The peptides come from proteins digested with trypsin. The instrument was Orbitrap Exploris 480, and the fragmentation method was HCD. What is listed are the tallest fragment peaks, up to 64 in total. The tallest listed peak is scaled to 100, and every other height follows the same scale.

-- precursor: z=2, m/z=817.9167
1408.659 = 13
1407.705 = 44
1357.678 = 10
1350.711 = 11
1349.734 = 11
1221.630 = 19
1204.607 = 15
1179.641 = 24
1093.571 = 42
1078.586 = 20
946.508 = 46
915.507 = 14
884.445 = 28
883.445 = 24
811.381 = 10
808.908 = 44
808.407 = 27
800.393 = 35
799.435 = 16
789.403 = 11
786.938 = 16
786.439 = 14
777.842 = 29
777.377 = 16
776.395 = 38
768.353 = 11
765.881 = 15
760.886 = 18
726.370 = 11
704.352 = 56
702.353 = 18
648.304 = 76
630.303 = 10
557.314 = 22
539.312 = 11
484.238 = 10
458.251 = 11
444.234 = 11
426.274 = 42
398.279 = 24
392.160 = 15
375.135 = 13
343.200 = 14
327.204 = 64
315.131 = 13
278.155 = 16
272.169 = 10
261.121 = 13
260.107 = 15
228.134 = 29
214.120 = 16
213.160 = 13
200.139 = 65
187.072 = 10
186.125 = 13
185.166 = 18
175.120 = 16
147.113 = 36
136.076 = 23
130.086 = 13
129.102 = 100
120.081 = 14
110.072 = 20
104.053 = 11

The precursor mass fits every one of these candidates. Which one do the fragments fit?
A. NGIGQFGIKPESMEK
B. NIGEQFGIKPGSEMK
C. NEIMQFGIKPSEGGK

The peptide is NIGEQFGIKPGSEMK (B). Ion matches (b and y): 4 for A, 12 for B and 2 for C.

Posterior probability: 99%
Fragment annotation:
mz,ion
129.10,y1-H2O
648.30,y6
200.14,a2
704.35,y13^2+
946.51,y9
808.91,precursor-H2O^2+
1407.71,y13
1093.57,y10
776.40,y7
147.11,y1
228.13,b2
1221.63,y11
760.89,y14^2+
278.16,y2
1204.61,y11-NH3
120.08,imm. F
130.09,y1-NH3
315.13,internal GEQ
104.05,imm. M
1357.68,b13
630.30,y6-H2O
187.07,internal GE